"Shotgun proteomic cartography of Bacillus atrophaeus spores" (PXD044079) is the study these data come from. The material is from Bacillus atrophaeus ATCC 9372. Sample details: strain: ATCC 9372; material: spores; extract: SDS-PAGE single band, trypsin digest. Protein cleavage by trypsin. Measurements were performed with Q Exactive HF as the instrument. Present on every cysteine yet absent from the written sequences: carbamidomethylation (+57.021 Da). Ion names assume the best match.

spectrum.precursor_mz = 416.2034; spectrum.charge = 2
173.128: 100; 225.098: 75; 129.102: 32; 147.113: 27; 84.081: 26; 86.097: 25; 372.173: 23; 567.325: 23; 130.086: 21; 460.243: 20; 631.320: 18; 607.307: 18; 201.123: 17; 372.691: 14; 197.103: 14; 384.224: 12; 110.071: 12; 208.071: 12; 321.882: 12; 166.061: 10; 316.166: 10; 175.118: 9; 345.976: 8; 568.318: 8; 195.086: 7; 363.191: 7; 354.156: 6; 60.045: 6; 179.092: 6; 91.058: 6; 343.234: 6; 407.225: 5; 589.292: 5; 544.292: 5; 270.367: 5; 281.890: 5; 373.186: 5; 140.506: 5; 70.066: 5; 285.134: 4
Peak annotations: y1 at 147.11; y3 at 363.19; y4 at 460.24; y5 at 607.31; y6++ at 372.69; b2 at 225.10; b3 at 372.17; y1-H2O at 129.10; y1-NH3 at 130.09; y5-H2O at 589.29; b3-H2O at 354.16; a1 at 60.05; a2 at 197.10; HF internal at 285.13; imm(P) at 70.07; imm(K-NH3) at 84.08; imm(H) at 110.07
Interpretation: SHFPSEK
Posterior probability: 99%
Mods: none
Chemical formula: C37H54N10O12
Error: -0.0 ppm
Share of listed intensity explained: 50%
Protein: UDP-N-acetylglucosamine--N-acetylmuramyl-(pentapeptide) pyrophosphoryl-undecaprenol N-acetylglucosamine transferase (murG, A0ABM5LW61)
Location: 150-156
Species: Bacillus atrophaeus
Order not fixed by the main ion series: S5-E6